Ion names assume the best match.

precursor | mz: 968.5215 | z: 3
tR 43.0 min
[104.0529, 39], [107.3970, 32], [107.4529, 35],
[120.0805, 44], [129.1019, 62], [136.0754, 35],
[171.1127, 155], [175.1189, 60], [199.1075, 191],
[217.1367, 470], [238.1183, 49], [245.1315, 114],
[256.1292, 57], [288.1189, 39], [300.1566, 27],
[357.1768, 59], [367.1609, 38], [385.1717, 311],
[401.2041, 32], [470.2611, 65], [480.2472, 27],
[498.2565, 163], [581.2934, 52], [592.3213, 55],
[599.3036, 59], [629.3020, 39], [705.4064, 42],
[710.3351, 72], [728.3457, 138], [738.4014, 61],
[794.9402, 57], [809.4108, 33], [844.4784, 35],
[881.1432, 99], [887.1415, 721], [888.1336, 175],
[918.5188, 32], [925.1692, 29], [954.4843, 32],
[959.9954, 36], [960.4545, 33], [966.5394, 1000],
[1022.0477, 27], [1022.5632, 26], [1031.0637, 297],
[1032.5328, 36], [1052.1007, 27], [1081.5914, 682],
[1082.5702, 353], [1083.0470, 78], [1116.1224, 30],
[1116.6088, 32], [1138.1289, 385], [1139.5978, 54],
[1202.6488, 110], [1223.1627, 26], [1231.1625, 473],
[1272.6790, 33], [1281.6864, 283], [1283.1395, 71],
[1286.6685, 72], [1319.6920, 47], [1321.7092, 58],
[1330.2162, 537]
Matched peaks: 104.0529 M immonium, 120.0805 F immonium, 171.1127 internal-IG, 175.1189 y(1), 199.1075 internal-PT, 217.1367 a(2), 238.1183 internal-PTG-H2O, 245.1315 b(2), 256.1292 internal-PTG, 288.1189 internal-TGE, 300.1566 internal-GEL, 385.1717 internal-PTGE, 401.2041 internal-TGEL, 498.2565 internal-PTGEL, 592.3213 y(6), 599.3036 internal-PTGELT, 629.3020 b(6), 705.4064 y(7), 738.4014 y(14)(2+), 794.9402 y(15)(2+), 844.4784 y(16)(2+), 887.1415 y(25)(3+), 966.5394 y(18)(2+), 1022.0477 y(19)-H2O(2+), 1031.0637 y(19)(2+), 1081.5914 y(20)(2+), 1138.1289 y(21)(2+), 1202.6488 y(22)(2+), 1231.1625 y(23)(2+), 1272.6790 y(24)-H2O(2+), 1281.6864 y(24)(2+), 1319.6920 y(13), 1321.7092 y(25)-NH3(2+), 1330.2162 y(25)(2+)
Putative peptide: MIPTGELTEPFVIRPTSETVIGAAFAR
How sure: almost certain
Mods: none; Chemical formula: C131H211N33O39S; Calculated mass: 2902.5263 Da; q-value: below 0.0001; Protein's organism: Akkermansia muciniphila; Measured neutral mass: 2902.543 Da

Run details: Sample source (organism): Akkermansia muciniphila ATCC BAA-835. Conditions of this sample: strain: MucT (ATCC BAA-835); material: cells; medium: basal medium; treatment: vehicle control; time: 21 h. The proteins were cleaved with trypsin. Which instrument and fragmentation? Orbitrap Exploris 480 and HCD.